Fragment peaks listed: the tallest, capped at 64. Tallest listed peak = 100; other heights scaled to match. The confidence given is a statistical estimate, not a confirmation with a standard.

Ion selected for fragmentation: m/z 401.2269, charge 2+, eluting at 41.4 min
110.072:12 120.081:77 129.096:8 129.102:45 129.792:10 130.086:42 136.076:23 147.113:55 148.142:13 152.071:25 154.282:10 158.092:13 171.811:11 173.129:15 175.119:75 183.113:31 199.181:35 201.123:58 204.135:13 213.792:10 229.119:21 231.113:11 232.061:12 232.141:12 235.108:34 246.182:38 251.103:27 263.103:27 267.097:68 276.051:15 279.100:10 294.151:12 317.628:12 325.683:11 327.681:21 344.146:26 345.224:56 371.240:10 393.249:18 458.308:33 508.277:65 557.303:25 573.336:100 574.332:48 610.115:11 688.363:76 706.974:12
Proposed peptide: LDDIIGR
Confidence in the match: 0.99
PTMs: none
Theoretical neutral mass: 800.4392 Da
Intensity explained: 34%
Assigned peaks:
175.119  y1
232.141  y2
345.224  y3
458.308  y4
573.336  y5
688.363  y6
229.119  b2
344.146  b3
158.092  y1-NH3
201.123  a2

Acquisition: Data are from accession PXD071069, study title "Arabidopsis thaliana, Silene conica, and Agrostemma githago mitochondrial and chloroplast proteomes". The sample: organism: Arabidopsis thaliana; strain: Col-0; material: purified chloroplasts from rosette leaves; time: about 9 weeks after sowing; medium: potting mix, short day (10 h light); extract: PreOmics iST lysis, S-trap tryptic digest. The digesting enzyme was trypsin. Spectra were recorded on Q Exactive HF using HCD fragmentation.